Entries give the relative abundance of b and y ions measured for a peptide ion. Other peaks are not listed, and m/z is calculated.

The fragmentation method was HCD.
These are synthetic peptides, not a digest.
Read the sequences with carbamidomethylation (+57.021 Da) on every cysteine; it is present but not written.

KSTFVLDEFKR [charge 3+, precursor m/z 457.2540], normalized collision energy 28
175.1190 17 y1
216.1343 5 b2
225.6448 19 y3 2+
282.1630 1 b5 2+
290.1661 13 y4 2+
303.2139 12 y2
317.1819 3 b3
347.6796 19 y5 2+
404.2216 30 y6 2+
450.2823 33 y3
453.7558 20 y7 2+
464.2504 27 b4
527.2900 32 y8 2+
563.3188 52 b5
577.8138 37 y9 2+
579.3250 35 y4
621.3299 100 y10 2+
676.4028 4 b6
694.3519 84 y5
791.4298 10 b7
807.4359 50 y6
906.5043 17 y7
920.4724 3 b8
1053.5728 6 y8